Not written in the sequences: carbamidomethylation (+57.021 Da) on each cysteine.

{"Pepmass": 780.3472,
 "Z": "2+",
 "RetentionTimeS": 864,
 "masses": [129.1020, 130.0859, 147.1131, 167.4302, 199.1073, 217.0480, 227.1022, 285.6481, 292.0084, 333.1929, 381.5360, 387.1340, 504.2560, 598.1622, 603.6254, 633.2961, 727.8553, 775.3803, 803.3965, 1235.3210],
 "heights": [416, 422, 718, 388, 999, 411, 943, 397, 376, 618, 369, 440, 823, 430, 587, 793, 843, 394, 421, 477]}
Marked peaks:
y(1) +K	147.1131
y(2) +W	333.1929
y(4) +GN	504.2560
y(5) +E	633.2961
y(7) +AV	803.3965
b(2) +PE	227.1022
b(3) +C	387.1340
y(1)-H2O	129.1020
y(1)-NH3	130.0859
a(2)	199.1073
Peptide call: PECNQQAVEGNWK
Probability correct: 99%
Elemental formula: C65H98N20O23S
Theoretical neutral mass: 1558.6834 Da
Precursor mass error: -2.3 ppm
Bond coverage: 7 of 12
From protein: Polar tube protein 2 (H312_03393, A0A059EWU7)
Residues: 99-111
Measured neutral mass: 1558.680 Da
Order not fixed by the main ion series: P1-E2, N4-Q6, A7-V8, G10-N11

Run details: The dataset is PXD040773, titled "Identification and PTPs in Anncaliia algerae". The sample material stems from Anncaliia algerae. Conditions of this sample: material: purified polar tubes from germinated spores; extract: total extract: 2.5% SDS with 100 mM DTT. The proteins had been digested by trypsin. For these measurements the instrument was Q Exactive HF and fragmentation was done by HCD.